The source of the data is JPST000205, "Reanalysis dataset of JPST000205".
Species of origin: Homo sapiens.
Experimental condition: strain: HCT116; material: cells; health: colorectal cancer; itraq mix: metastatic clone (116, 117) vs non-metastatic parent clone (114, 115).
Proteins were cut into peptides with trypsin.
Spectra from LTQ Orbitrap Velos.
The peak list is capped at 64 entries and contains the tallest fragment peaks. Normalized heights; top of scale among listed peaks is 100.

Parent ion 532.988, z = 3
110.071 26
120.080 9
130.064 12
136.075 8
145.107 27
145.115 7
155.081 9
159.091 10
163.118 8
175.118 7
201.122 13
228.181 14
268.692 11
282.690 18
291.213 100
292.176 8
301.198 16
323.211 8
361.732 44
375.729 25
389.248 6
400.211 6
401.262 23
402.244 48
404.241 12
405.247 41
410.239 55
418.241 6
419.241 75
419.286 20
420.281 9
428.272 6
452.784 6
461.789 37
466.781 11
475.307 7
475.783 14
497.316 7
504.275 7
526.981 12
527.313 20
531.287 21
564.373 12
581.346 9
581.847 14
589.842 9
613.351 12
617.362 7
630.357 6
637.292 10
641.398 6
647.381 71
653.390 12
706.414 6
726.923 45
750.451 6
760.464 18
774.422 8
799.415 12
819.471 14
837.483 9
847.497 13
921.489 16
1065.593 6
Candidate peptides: {"(+144.10)-FK(+144.10)WSIDLQK(+144.10)": "very high"}
Elemental formula: C68[13C]9H121N16[15N]3O17; Monoisotopic mass: 1595.9401 Da; Explained intensity: 56%; Cleavages seen: 8 of 8; Source protein: [Pyruvate dehydrogenase [acetyl-transferring]]-phosphatase 1, mitochondrial (PDP1, Q9P0J1); Observed mass: 1595.942 Da
Fragment annotation: {"imm(F)": 120.080, "cleaved tag": 145.107, "imm(W)": 159.091, "int SI": 201.122, "b(2)++": 282.690, "y(1)": 291.213, "b(1)": 292.176, "b(3)++": 375.729, "y(2)-H2O": 401.262, "y(2)-NH3": 402.244, "b(4)-H2O++": 410.239, "b(4)++": 419.241, "b(5)-H2O++": 466.781, "b(5)++": 475.783, "precursor-H2O+++": 526.981, "precursor-NH3+++": 527.313, "b(2)": 564.373, "b(7)++": 589.842, "y(4)-NH3": 630.357, "y(4)": 647.381, "y(8)++": 653.390, "b(3)": 750.451, "y(5)": 760.464, "b(4)-H2O": 819.471, "b(4)": 837.483, "y(6)": 847.497, "b(6)": 1065.593}